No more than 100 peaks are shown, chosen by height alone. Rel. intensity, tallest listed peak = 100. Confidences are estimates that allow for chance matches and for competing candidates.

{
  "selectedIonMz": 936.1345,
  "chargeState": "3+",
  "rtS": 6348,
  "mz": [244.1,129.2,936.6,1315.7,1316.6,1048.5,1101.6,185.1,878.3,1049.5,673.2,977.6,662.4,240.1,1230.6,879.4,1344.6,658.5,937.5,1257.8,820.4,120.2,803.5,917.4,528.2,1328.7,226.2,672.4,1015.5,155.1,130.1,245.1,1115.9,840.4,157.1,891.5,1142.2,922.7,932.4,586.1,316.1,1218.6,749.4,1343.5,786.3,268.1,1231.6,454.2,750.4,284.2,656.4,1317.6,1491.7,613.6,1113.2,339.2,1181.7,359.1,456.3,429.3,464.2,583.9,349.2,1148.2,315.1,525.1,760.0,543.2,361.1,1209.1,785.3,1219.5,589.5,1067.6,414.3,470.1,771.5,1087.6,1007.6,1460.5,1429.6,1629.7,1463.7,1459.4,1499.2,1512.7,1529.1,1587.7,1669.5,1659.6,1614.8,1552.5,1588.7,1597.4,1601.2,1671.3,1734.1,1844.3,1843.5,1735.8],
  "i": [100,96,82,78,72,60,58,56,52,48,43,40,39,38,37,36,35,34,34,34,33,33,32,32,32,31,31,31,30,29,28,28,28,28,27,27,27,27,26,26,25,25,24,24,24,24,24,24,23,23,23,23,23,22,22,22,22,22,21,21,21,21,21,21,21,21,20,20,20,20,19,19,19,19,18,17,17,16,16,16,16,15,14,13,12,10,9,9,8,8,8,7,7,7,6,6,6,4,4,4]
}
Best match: SSGELFAQAPVEQFPGIAVESVVDSSR
ID confidence: 99%
Modifications: none; Chemical formula: C123H192N32O43; Monoisotopic mass: 2805.3821 Da; Mass error: -0.2 ppm; Explained intensity: 33%; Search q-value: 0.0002; Protein match: Adaptin ear-binding coat-associated protein 2 (LOC108697863, A0A8J1LE39); Taxon: Xenopus laevis; Precursor neutral mass: 2805.382 Da
Peak assignments:
349.2 → y3
464.2 → y4
662.4 → y6
749.4 → y7
878.3 → y8
977.6 → y9
1048.5 → y10
1218.6 → y12
1315.7 → y13
658.5 → y13^2+
361.1 → b4
820.4 → b8
891.5 → b9
1087.6 → b11
1344.6 → b13
673.2 → b13^2+
1491.7 → b14
244.1 → y2-H2O
456.3 → b5-H2O
157.1 → y1-H2O or b2-H2O
120.2 → Imm-F
879.4 → y8 iso1
1049.5 → y10 iso1
1219.5 → y12 iso1

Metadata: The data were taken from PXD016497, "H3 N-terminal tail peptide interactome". Species sampled: Xenopus laevis. Sample conditions: material: egg extract; extract: biotinylated H3.3 N-terminal tail peptide pull-down, streptavidin beads. Proteolysis: trypsin. The instrument in this experiment was Orbitrap Fusion; ions were fragmented by HCD. Fragment m/z values are accurate only to about 0.5.